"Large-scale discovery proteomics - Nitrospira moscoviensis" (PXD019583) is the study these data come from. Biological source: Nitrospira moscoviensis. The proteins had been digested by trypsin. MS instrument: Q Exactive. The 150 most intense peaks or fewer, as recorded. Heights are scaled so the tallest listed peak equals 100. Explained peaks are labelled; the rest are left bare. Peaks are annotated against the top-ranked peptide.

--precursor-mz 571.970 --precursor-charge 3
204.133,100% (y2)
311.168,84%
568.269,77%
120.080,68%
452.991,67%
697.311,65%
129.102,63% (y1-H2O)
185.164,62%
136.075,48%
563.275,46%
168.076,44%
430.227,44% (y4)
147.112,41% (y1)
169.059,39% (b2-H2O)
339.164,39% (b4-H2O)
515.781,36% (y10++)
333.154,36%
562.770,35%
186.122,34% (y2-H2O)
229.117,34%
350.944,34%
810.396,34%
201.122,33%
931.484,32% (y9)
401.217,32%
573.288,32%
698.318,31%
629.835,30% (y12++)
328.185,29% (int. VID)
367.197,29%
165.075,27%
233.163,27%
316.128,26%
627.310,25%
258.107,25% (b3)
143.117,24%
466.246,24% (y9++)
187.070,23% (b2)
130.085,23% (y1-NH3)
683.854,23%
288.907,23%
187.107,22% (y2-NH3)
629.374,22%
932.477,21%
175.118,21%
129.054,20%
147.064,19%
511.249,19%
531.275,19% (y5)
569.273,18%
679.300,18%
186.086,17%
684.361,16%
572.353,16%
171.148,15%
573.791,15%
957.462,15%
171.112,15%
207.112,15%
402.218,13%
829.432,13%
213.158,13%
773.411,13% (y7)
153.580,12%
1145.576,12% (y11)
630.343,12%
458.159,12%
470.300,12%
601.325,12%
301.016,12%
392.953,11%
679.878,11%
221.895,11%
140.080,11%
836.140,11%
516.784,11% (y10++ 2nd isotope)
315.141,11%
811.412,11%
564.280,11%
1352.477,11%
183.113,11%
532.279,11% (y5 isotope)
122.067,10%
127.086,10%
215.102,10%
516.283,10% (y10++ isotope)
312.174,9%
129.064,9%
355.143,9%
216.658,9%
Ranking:
1. EGAVVIDVGTNKTPEGK, 0.99
Modified residues: none; Elemental formula: C73H124N20O27; Intensity explained: 29%; Bond coverage: 11 of 16; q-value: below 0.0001; Protein: Bifunctional protein FolD (folD, A0A0K2G8C4); Location: 223-239; Protein's organism: Nitrospira moscoviensis; Residues whose order the peaks leave open: E1-G2, G9-T10, N11-K12, P14-E15
Probably mixed in: QGFIEGGSYGK (2+), giving b2 186.09, b3 333.15, y3 367.20, y5 511.25, y6 568.27, y7 697.31, y8 810.40, y9 957.46